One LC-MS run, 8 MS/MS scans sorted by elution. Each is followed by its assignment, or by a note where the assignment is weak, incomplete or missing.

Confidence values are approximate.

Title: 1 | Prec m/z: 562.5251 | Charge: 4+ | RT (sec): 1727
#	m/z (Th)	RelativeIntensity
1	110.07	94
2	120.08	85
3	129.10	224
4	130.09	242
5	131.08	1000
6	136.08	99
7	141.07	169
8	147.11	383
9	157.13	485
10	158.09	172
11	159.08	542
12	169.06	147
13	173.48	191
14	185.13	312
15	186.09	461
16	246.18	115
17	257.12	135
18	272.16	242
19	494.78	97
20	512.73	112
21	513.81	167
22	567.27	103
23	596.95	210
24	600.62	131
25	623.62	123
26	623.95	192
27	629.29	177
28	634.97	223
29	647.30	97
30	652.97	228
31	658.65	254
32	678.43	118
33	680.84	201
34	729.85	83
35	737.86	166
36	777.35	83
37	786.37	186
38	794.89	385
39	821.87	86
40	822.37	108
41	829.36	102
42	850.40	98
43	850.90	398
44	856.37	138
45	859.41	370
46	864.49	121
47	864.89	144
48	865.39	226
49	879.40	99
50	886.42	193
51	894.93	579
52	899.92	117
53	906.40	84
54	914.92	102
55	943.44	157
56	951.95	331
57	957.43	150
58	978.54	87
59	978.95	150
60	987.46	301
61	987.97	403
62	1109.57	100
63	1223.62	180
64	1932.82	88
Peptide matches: {"SAIANAENNHNMNADRLYVK picked at isotope +2": "99%"}
Formula: C93H149N31O32S
From protein: Large ribosomal subunit protein uL22 (rplV, T0D2Q6)
Location: 56-75
Neutral mass: 2246.071 Da (M+2 peak)
Order not fixed by the main ion series: S1-A2, A14-D15, R16-Y18
Peak annotations:
  147.11 y1
  246.18 y2
  678.43 y5
  864.49 y7
  978.54 y8
  1109.57 y9
  1223.62 y10
  680.84 y11²⁺
  737.86 y12²⁺
  794.89 y13²⁺
  859.41 y14²⁺
  894.93 y15²⁺
  596.95 y15³⁺
  951.95 y16²⁺
  634.97 y16³⁺
  987.46 y17²⁺
  658.65 y17³⁺
  159.08 b2
  272.16 b3
  129.10 y1-H2O
  130.09 y1-NH3
  786.37 y13-NH3²⁺
  850.40 y14-H2O²⁺
  850.90 y14-NH3²⁺
  886.42 y15-NH3²⁺
  943.44 y16-NH3²⁺
  978.95 y17-NH3²⁺
  141.07 b2-H2O
  131.08 a2
  157.13 int. AI-CO
  158.09 int. AN-CO
  185.13 int. AI
  186.09 int. AN
  257.12 int. ANA
  110.07 immonium H
  136.08 immonium Y
  987.97 y17²⁺+i

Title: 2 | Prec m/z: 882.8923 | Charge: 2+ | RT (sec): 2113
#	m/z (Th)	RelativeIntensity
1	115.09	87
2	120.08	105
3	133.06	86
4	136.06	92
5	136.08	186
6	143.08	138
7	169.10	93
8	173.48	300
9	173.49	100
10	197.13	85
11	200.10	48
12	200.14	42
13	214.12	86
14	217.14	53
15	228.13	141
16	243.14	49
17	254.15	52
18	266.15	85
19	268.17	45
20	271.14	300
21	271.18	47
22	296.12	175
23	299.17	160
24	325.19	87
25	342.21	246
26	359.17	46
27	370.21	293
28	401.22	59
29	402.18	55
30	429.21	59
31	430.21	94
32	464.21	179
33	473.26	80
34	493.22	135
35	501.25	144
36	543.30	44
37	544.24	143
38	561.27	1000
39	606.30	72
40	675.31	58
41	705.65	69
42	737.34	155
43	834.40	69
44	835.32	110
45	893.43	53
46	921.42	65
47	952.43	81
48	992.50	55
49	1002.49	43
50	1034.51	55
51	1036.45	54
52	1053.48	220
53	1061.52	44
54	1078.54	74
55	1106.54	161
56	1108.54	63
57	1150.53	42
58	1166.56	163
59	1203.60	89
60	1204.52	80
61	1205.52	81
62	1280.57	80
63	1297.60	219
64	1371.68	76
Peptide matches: {"AAAGVMITAS[Phospho]HNPPAYN": "85%", "AAAGVMIT[Phospho]ASHNPPAYN": "15%"}
These differ only in where the modification sits.
Formula: C73H114N21O26PS
Mass error: -0.1 ppm
From protein: phosphoglucomutase (alpha-D-glucose-1,6-bisphosphate-dependent) (K1I37_19615, T0BS99)
Location: 141-157
Neutral mass: 1763.770 Da
Peptide ends: one end was not made by the enzyme
Order not fixed by the main ion series: I7-H11, P14-A15
Peak annotations (best match):
  133.06 y1
  296.12 y2
  464.21 y4
  561.27 y5
  675.31 y6
  143.08 b2
  214.12 b3
  271.14 b4
  370.21 b5
  501.25 b6
  1204.52 b12
  544.24 y5-NH3
  952.43 y9-H3PO4
  1053.48 y10-H3PO4
  1166.56 y11-H3PO4
  1297.60 y12-H3PO4
  992.50 b11-H3PO4
  1106.54 b12-H3PO4
  1203.60 b13-H3PO4
  1371.68 b15-H3PO4
  115.09 a2
  243.14 a4
  342.21 a5
  473.26 a6
  169.10 int. PA
  200.10 int. AAG
  228.13 int. AGV
  266.15 int. PPA
  299.17 int. AAGV
  359.17 int. AGVM
  401.22 int. GVMI
  429.21 int. PPAY
  136.08 immonium Y
  1205.52 b12+i

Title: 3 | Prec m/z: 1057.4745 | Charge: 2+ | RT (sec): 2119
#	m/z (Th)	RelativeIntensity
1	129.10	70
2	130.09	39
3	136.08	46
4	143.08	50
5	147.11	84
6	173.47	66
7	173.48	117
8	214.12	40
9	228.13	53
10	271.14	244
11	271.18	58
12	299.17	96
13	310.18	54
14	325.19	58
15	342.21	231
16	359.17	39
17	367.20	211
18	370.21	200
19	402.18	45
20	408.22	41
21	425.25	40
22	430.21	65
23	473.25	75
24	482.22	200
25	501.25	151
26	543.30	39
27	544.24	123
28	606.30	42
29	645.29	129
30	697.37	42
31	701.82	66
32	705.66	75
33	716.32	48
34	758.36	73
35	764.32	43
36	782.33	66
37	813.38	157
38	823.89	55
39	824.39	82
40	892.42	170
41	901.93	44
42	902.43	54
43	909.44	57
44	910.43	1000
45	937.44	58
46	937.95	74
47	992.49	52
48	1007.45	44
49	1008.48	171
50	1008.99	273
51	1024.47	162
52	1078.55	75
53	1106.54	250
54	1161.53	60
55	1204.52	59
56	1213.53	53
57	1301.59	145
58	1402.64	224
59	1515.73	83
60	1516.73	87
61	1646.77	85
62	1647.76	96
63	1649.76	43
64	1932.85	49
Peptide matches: {"AAAGVMIT[Phospho]ASHNPPAYN[Deamidated]GYK": "90%"}
Formula: C90H137N24O31PS
Mass error: +0.2 ppm
From protein: phosphoglucomutase (alpha-D-glucose-1,6-bisphosphate-dependent) (K1I37_19615, T0BS99)
Location: 141-160
Neutral mass: 2112.934 Da
Order not fixed by the main ion series: I7-S10
Peak annotations:
  147.11 y1
  310.18 y2
  367.20 y3
  482.22 y4
  645.29 y5
  716.32 y6
  813.38 y7
  910.43 y8
  1024.47 y9
  1161.53 y10
  143.08 b2
  214.12 b3
  271.14 b4
  370.21 b5
  501.25 b6
  1204.52 b12
  129.10 y1-H2O
  130.09 y1-NH3
  1007.45 y9-NH3
  1402.64 y13-H3PO4
  701.82 y13-H3PO4²⁺
  1515.73 y14-H3PO4
  758.36 y14-H3PO4²⁺
  1646.77 y15-H3PO4
  823.89 y15-H3PO4²⁺
  901.93 y17-H3PO4²⁺
  937.44 y18-H3PO4²⁺
  697.37 b8-H3PO4
  992.49 b11-H3PO4
  1106.54 b12-H3PO4
  1649.76 b17-H3PO4
  342.21 a5
  473.25 a6
  1008.48 parent-H3PO4²⁺
  228.13 int. AGV
  299.17 int. AAGV
  359.17 int. AGVM
  544.24 int. PPAYN[Deamidated]
  136.08 immonium Y
  824.39 y15-H3PO4²⁺+i
  902.43 y17-H3PO4²⁺+i
  937.95 y18-H3PO4²⁺+i
  1008.99 parent-H3PO4²⁺+i
  1516.73 y14-H3PO4+i

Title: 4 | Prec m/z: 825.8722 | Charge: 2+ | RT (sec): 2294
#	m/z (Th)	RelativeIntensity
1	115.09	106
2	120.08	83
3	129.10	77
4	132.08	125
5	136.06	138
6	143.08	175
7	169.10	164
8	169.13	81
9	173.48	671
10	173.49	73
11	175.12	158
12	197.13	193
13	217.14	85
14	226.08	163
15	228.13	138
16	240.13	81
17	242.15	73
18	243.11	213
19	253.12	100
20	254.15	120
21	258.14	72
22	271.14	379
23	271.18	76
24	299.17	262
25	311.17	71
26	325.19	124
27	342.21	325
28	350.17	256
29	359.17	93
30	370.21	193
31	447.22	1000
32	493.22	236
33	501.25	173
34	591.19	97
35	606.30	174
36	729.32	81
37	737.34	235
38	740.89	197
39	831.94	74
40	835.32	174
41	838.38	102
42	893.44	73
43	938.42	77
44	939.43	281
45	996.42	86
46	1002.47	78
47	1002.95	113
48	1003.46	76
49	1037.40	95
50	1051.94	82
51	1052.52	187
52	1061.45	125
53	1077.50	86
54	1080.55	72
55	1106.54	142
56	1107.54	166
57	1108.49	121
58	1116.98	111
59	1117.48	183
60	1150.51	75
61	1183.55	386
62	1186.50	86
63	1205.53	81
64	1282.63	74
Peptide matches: {"AAAGVMITAS[Phospho]HNPPAY": "80%", "AAAGVMIT[Phospho]ASHNPPAY": "15%"}
These differ only in where the modification sits.
From protein: phosphoglucomutase (alpha-D-glucose-1,6-bisphosphate-dependent) (K1I37_19615, T0BS99)
Location: 141-156
Neutral mass: 1649.730 Da
Peak annotations (best match):
  253.12 y2
  350.17 y3
  447.22 y4
  1037.40 y9
  143.08 b2
  271.14 b4
  370.21 b5
  501.25 b6
  838.38 y8-H3PO4
  939.43 y9-H3PO4
  1052.52 y10-H3PO4
  1183.55 y11-H3PO4
  1282.63 y12-H3PO4
  1106.54 b12-H3PO4
  1186.50 b12-H2O
  115.09 a2
  342.21 a5
  228.13 int. AGV
  299.17 int. AAGV
  359.17 int. AGVM
  1107.54 b12-H3PO4+i

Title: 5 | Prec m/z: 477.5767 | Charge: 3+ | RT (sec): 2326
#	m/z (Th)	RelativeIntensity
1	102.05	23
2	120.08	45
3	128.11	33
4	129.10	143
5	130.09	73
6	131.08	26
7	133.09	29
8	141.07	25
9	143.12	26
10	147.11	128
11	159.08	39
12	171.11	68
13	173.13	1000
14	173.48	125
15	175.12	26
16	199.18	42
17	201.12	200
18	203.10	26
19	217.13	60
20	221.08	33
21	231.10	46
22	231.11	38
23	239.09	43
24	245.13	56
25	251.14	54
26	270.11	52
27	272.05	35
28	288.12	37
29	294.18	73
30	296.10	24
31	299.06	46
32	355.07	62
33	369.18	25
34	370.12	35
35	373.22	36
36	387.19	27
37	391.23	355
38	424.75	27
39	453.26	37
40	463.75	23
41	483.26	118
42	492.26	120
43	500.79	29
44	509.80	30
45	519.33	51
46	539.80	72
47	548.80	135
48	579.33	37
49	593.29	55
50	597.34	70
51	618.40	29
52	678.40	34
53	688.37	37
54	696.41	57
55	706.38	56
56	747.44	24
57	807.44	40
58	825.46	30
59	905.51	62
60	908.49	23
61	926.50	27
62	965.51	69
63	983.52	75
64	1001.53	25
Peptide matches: {"MS[Phospho]LIGTEVKPFK picked at isotope +1": "98%"}
Formula: C62H105N14O20PS
From protein: Alkyl hydroperoxide reductase C (ahpC, T0CIG8)
Location: 1-12
Neutral mass: 1429.708 Da (M+1 peak)
Order not fixed by the main ion series: M1-L3
Peak annotations:
  147.11 y1
  294.18 y2
  391.23 y3
  519.33 y4
  618.40 y5
  747.44 y6
  424.75 y7²⁺
  905.51 y8
  453.26 y8²⁺
  509.80 y9²⁺
  129.10 y1-H2O
  130.09 y1-NH3
  373.22 y3-H2O
  500.79 y9-H2O²⁺
  270.11 int. GTE-H2O
  288.12 int. GTE
  387.19 int. GTEV
  102.05 immonium E
  120.08 immonium F

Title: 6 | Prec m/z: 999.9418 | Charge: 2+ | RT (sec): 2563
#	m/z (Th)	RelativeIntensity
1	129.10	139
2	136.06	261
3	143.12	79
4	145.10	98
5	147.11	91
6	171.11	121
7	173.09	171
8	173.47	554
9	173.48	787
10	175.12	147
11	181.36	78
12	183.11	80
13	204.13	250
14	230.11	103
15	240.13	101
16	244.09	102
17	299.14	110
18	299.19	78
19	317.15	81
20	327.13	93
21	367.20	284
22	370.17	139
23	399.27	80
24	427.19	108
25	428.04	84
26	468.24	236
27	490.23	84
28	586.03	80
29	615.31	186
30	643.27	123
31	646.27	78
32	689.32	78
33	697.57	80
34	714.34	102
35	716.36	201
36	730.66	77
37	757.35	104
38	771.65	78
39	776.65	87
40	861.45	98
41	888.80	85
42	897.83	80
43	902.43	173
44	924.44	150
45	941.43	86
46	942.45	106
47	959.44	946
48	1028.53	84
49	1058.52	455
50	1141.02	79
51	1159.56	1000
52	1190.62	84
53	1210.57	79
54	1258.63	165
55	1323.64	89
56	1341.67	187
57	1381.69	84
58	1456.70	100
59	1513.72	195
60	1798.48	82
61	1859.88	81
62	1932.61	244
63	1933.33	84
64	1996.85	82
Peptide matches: {"TAGSAGDT[Phospho]VTVGGETFTYGK": "99%"}
Formula: C82H128N21O35P
Mass error: +3.6 ppm
From protein: Big-1 domain-containing protein (K1I37_02990, A0A9E6ZI39)
Location: 970-989
Neutral mass: 1997.869 Da
Peptide ends: one end was not made by the enzyme
Order not fixed by the main ion series: T1-A2, A5-T8, G13-E14
Peak annotations:
  147.11 y1
  204.13 y2
  367.20 y3
  468.24 y4
  615.31 y5
  716.36 y6
  902.43 y8
  959.44 y9
  1058.52 y10
  1159.56 y11
  1258.63 y12
  173.09 b2
  230.11 b3
  317.15 b4
  129.10 y1-H2O
  941.43 y9-H2O
  1341.67 y13-H3PO4
  1456.70 y14-H3PO4
  1513.72 y15-H3PO4
  299.14 b4-H2O
  370.17 b5-H2O
  427.19 b6-H2O
  643.27 b8-H3PO4
  942.45 b11-H3PO4
  145.10 a2
  244.09 int. AGD

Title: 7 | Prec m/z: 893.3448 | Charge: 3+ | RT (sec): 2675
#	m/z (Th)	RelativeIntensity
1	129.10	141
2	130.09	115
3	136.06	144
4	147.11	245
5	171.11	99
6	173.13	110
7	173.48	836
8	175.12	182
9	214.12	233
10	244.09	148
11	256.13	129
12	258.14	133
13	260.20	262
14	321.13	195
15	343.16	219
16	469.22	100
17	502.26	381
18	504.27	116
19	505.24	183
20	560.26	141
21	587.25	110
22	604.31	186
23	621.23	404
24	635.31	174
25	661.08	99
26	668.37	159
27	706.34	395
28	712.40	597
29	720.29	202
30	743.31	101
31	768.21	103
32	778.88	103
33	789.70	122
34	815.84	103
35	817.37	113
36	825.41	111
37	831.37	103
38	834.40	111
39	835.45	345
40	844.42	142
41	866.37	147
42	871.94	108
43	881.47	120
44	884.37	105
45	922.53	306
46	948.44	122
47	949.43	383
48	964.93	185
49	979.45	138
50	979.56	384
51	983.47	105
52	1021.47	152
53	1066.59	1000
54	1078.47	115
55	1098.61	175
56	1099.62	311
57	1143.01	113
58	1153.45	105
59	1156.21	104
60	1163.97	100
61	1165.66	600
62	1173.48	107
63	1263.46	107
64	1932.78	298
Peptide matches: {"VNELS[Phospho]KDIGS[Phospho]ES[Phospho]TEDQAMEDIK": "55%", "VNELS[Phospho]KDIGSES[Phospho]T[Phospho]EDQAMEDIK": "25%", "VNELS[Phospho]KDIGS[Phospho]EST[Phospho]EDQAMEDIK": "15%"}
These differ only in where the modification sits.
From protein: Alpha-S1-casein (CSN1S1, P02662)
Location: 52-73
Neutral mass: 2677.013 Da
Peak annotations (best match):
  147.11 y1
  260.20 y2
  504.27 y4
  635.31 y5
  706.34 y6
  834.40 y7
  949.43 y8
  1078.47 y9
  214.12 b2
  343.16 b3
  866.37 b7
  979.45 b8
  129.10 y1-H2O
  130.09 y1-NH3
  817.37 y7-NH3
  881.47 b8-H3PO4

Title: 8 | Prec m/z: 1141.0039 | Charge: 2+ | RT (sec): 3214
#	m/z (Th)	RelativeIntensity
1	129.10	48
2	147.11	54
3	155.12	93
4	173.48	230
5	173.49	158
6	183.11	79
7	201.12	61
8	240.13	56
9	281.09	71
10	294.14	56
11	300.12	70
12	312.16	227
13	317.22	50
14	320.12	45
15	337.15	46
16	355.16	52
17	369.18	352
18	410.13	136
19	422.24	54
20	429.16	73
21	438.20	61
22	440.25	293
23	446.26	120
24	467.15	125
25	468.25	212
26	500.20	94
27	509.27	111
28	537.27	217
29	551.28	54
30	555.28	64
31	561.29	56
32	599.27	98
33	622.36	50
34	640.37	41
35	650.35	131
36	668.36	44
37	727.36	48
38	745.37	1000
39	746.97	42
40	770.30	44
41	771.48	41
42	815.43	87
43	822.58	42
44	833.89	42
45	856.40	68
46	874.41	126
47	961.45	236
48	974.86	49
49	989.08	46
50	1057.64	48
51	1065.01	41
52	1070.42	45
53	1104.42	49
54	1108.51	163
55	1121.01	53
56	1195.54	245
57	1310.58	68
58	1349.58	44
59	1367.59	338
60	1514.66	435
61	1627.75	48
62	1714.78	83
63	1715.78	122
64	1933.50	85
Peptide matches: {"S[Phospho]LEGVSIFGDSFSEPSDEAVK picked at isotope +1": "99%"}
Formula: C96H147N22O40P
From protein: Uncharacterized protein (K1I37_21285, T0BTL8)
Location: 175-195
Neutral mass: 2279.993 Da (M+1 peak)
Order not fixed by the main ion series: S1-L2, P15-S16, A19-V20
Peak annotations:
  147.11 y1
  317.22 y3
  446.26 y4
  561.29 y5
  745.37 y7
  874.41 y8
  961.45 y9
  1108.51 y10
  1195.54 y11
  1310.58 y12
  1367.59 y13
  1514.66 y14
  1627.75 y15
  1714.78 y16
  281.09 b2
  410.13 b3
  467.15 b4
  129.10 y1-H2O
  727.36 y7-H2O
  856.40 y8-H2O
  1349.58 y13-H2O
  183.11 b2-H3PO4
  312.16 b3-H3PO4
  369.18 b4-H3PO4
  468.25 b5-H3PO4
  555.28 b6-H3PO4
  668.36 b7-H3PO4
  815.43 b8-H3PO4
  201.12 int. SI
  300.12 int. PSD
  320.12 int. FGD
  429.16 int. EPSD
  500.20 int. PSDEA
  599.27 int. PSDEAV
  1715.78 y16+i

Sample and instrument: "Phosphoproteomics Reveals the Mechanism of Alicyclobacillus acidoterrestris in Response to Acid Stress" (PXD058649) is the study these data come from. The analysed material came from Alicyclobacillus acidoterrestris. Experimental condition: material: cells; medium: AAM medium. Cleaved with trypsin. Which instrument and fragmentation? Q Exactive HF and HCD.